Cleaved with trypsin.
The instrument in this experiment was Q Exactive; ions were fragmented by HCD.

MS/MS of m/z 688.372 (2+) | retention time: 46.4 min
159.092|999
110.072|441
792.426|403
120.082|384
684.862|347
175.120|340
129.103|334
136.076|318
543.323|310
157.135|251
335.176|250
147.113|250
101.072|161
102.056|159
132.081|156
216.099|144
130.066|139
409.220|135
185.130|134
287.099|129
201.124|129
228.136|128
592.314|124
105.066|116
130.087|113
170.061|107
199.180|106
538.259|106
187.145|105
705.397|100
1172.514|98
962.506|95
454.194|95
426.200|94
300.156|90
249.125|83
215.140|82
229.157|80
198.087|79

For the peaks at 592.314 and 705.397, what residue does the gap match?
The match is leucine or isoleucine (L/I): gap 113.083, residue mass 113.084.

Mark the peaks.
147.113 = y1 +K, 335.176 = y3 +GM, 592.314 = y6 +GTV, 705.397 = y7 +L, 792.426 = y8 +S, 185.130 = b2 +LA, 300.156 = b3 +D, 129.103 = y1-H2O, 130.087 = y1-NH3, 454.194 = b5-NH3, 157.135 = a2, 287.099 = int. DNG

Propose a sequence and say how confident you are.
LADNGISLGTVGMK
Certainty: 99%

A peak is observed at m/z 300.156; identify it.
m/z 300.156 is assigned as b3, that is, the first 3 residues (LAD), charge 1+.